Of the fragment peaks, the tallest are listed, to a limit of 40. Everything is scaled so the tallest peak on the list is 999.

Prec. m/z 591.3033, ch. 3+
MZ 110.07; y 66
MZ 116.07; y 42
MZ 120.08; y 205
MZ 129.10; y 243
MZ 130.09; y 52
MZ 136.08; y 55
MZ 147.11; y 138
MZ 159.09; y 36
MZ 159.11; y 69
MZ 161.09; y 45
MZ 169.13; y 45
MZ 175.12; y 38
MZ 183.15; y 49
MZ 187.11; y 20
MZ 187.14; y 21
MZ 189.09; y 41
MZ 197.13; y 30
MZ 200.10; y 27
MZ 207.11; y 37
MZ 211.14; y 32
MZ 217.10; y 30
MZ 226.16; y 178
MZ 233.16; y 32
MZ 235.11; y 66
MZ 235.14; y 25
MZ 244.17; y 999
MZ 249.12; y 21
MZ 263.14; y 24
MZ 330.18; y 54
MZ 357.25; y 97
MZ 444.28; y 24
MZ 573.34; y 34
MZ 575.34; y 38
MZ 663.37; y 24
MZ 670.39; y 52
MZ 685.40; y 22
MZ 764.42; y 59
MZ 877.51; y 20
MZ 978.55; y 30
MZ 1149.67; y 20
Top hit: TSFESELTITSETAKK
Confidence in the match: 90%
Modifications: none
Error: -0.4 ppm
Protein match: ELK domain-containing protein (NCU04826, Q7S6K9)
Protein's organism: Neurospora crassa
Annotated peaks:
| m/z | ion |
|---|---|
| 120.08 | immonium F |
| 129.10 | y1-H2O |
| 130.09 | y1-NH3 |
| 147.11 | y1 |
| 161.09 | a2 |
| 189.09 | b2 |
| 663.37 | y6 |
| 764.42 | y7 |
| 978.55 | y9 |

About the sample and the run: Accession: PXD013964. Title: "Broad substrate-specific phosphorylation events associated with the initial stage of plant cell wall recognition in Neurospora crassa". Material from Neurospora crassa was analysed. The sample: strain: FGSC 2489; genotype: wild type; medium: Vogel's salts, pre-grown on 2% sucrose; treatment: D-xylose; dose: 2 mM; time: 2 minute. The digestion used trypsin. Mass spectrometer: Q Exactive.